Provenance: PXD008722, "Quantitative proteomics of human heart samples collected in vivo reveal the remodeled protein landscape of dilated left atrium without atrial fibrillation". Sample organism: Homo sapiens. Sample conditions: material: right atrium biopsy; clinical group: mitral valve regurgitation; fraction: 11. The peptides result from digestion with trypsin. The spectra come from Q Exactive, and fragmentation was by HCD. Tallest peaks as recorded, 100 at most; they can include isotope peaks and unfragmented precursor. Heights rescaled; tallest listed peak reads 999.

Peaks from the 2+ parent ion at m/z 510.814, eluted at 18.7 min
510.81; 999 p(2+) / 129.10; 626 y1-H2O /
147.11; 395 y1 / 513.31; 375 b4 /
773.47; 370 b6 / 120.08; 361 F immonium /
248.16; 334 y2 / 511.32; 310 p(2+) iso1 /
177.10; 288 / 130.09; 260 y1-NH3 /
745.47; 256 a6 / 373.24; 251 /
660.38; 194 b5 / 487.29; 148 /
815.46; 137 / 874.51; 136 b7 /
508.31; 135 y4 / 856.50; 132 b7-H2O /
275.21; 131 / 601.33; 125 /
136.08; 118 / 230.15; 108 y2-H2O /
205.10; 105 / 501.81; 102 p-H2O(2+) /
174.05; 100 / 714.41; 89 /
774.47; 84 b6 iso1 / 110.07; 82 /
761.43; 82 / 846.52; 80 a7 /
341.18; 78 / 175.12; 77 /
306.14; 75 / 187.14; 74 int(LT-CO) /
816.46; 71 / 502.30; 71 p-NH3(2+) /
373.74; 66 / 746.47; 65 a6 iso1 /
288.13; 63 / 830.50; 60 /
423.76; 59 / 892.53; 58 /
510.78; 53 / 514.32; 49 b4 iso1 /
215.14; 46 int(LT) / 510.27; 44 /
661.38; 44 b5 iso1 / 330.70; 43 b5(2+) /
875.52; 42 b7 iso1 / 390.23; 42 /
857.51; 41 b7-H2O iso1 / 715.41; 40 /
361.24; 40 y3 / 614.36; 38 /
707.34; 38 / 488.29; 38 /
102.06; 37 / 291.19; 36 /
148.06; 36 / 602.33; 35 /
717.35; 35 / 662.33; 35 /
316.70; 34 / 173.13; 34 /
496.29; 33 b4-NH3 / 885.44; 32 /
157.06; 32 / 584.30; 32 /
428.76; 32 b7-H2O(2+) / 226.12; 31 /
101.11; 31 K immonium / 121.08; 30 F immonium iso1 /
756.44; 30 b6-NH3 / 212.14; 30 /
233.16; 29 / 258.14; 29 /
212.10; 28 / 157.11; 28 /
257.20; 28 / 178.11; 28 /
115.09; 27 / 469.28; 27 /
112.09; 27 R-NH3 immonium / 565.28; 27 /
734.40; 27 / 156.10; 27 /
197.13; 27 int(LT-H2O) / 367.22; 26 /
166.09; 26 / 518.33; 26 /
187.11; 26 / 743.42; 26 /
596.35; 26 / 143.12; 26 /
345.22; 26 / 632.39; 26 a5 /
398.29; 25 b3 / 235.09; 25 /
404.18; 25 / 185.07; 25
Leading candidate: RKIDFLTK - 98%
Elemental formula: C47H81N13O12
Calculated mass: 1019.6128 Da
Intensity explained: 63%
Bond coverage: 5 of 7
Observed mass: 1019.613 Da